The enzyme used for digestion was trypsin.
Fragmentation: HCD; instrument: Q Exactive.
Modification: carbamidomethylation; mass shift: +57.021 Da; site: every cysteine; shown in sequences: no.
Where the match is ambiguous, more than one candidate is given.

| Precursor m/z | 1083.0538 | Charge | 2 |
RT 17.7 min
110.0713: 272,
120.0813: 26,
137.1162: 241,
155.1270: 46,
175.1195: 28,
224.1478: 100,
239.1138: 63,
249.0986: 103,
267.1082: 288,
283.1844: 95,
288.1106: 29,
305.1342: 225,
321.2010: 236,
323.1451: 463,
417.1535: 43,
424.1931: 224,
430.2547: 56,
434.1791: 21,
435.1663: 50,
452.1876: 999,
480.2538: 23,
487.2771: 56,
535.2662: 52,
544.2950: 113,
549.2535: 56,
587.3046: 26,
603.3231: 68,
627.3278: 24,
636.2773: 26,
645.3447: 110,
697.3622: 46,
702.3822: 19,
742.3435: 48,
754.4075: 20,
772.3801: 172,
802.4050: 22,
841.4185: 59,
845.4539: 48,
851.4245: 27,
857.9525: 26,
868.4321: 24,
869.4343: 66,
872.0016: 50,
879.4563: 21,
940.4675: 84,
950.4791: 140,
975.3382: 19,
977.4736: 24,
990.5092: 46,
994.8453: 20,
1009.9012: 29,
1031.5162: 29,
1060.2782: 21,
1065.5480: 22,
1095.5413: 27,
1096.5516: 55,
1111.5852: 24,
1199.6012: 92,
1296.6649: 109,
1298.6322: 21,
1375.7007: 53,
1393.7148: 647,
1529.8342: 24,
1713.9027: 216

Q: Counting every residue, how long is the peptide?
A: 22 residues.

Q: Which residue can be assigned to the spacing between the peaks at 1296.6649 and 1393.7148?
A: The distance between the peaks is 97.0499, which fits the residue mass of proline (P), 97.0528.

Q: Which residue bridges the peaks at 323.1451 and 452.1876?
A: The spacing of 129.0425 matches glutamate (E), whose residue mass is 129.0426.

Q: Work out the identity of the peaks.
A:
| m/z | ion |
|---|---|
| 110.0713 | H immonium |
| 120.0813 | F immonium |
| 137.1162 | y1-H2O |
| 155.1270 | y1 |
| 224.1478 | internal-SK[Label:13C(6)15N(2)] |
| 239.1138 | internal-HE-CO |
| 249.0986 | internal-HE-H2O |
| 267.1082 | internal-HE |
| 283.1844 | y3 |
| 305.1342 | b3-H2O |
| 321.2010 | internal-PSK[Label:13C(6)15N(2)] |
| 323.1451 | b3 |
| 424.1931 | a4 |
| 430.2547 | y4 |
| 434.1791 | b4-H2O |
| 435.1663 | b4-NH3 |
| 452.1876 | b4 |
| 487.2771 | y5 |
| 544.2950 | y6 |
| 587.3046 | b12-H2O 2+ |
| 627.3278 | y7-H2O |
| 636.2773 | b6 |
| 645.3447 | y7 |
| 697.3622 | y15 2+ |
| 772.3801 | b7 |
| 802.4050 | b16-H2O 2+ |
| 845.4539 | y9 |
| 851.4245 | b8-H2O |
| 868.4321 | b18 2+ |
| 869.4343 | b8 |
| 990.5092 | y20 2+ |
| 1031.5162 | y11 |
| 1199.6012 | y13 |
| 1296.6649 | y14 |
| 1375.7007 | y15-H2O |
| 1393.7148 | y15 |
| 1529.8342 | y16 |
| 1713.9027 | y18 |

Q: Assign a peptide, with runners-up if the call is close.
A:
  GQHEPSK[Label:13C(6)15N(2)]PPPAGETVTGGFGAK[Label:13C(6)15N(2)] (confidence 0.99)

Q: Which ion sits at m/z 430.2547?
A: m/z 430.2547 is labelled y4, which refers to the last 4 residues (FGAK), charge 1+.

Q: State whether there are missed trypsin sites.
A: Missed cleavages: none.